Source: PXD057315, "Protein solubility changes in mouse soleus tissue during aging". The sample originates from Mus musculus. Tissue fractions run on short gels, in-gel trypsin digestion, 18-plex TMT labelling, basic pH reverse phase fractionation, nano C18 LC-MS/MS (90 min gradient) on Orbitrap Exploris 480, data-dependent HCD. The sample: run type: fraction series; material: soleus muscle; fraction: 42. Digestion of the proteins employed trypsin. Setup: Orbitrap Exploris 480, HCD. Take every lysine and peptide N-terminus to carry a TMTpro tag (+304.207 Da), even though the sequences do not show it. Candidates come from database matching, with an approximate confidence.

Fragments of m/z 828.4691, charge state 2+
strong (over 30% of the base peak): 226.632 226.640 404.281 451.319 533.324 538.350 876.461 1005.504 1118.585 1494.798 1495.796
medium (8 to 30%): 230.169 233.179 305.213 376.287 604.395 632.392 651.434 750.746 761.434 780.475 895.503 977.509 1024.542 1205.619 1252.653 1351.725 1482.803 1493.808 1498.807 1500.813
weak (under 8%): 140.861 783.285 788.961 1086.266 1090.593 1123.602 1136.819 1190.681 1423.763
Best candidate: VEVEDEISK
Certainty: near certain, 99%
Calculated mass: 1654.9275 Da
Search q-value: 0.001
Measured neutral mass: 1654.924 Da
Stretches of unproven order: none
Peak identities: b2 (533.324), y2 (538.350), b6 (1005.504), b5 (876.461), b1 (404.281), b7 (1118.585), y1 (451.319), y3 (651.434), b4 (761.434), b3 (632.392), intact tag (305.213), y4 (780.475), y5 (895.503), b8 (1205.619), a1 (376.287), y6 (1024.542), a6 (977.509), y8 (1252.653), a3 (604.395), a7 (1090.593)